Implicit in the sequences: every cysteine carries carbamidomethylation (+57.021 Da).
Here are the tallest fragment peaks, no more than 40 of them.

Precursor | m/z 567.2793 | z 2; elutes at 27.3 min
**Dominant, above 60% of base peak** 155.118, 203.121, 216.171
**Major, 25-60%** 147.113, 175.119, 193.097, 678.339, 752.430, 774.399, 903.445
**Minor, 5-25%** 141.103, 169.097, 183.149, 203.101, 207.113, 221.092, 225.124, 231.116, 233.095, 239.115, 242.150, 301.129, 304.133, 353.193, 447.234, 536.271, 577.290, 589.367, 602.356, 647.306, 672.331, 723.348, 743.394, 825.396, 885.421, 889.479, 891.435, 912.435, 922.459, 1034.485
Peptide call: VMEGDDLQVK, probability 99%
Molecular formula: C47H80N12O18S | Precursor mass error: +0.5 ppm | Explained intensity: 25% | Cleavages seen: 5 of 9 | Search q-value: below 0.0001 | Neutral mass: 1132.544 Da
Peak identities: 203.121 is a2, 774.399 is y7, 903.445 is y8, 147.113 is y1, 231.116 is b2, 1034.485 is y9, 602.356 is y5

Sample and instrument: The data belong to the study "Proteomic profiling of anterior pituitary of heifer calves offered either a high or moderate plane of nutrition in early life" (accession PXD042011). Sample from Bos taurus. Conditions of this sample: material: anterior pituitary; time: 21 weeks of age. The digesting enzyme was trypsin. MS2 spectra: HCD, acquired on Q Exactive HF.